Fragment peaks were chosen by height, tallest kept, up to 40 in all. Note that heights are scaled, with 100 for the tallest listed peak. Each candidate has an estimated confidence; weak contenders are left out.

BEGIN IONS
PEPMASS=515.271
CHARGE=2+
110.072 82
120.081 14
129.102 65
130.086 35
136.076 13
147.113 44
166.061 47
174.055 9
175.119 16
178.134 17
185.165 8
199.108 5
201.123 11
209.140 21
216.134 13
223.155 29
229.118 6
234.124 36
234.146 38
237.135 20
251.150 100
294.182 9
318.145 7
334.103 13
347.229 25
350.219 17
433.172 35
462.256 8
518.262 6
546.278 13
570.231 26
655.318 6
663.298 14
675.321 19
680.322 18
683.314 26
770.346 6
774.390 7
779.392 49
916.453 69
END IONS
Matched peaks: y1 (147.11) | y2 (234.15) | y3 (347.23) | y4 (462.26) | y5 (680.32) | y6 (779.39) | y7 (916.45) | b2 (251.15) | b3 (350.22) | b5 (683.31) | y1-H2O (129.10) | y1-NH3 (130.09) | y2-H2O (216.13) | y5-NH3 (663.30) | a2 (223.16) | a5 (655.32) | internal LS (201.12) | internal HV-CO (209.14) | internal DL (229.12) | internal HV (237.14) | internal VW[Dioxidation] (318.15) | internal W[Dioxidation]D (334.10) | internal VW[Dioxidation]D (433.17) | internal HVW[Dioxidation]D (570.23) | Imm-H (110.07)
Candidate: LHVW[Dioxidation]DLSK
Estimated probability: 90%
Calculated monoisotopic mass: 1028.5291 Da | Matched intensity: 78% | Cleavages seen: 7 of 7 | Measured neutral mass: 1028.527 Da

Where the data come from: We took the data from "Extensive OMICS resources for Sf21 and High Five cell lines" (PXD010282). Species in the dataset: Spodoptera frugiperda and Trichoplusia ni. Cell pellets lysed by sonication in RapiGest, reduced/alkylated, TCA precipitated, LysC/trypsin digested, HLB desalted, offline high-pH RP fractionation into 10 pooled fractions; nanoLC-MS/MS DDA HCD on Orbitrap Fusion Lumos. Sample conditions: strain: Sf21; material: cells; extract: tryptic peptides, high pH reversed-phase prefractionated; method: MaxQuant Andromeda peak list, HCD FTMS. Protease: trypsin. The software merged each recognised isotope cluster into one peak at charge 1.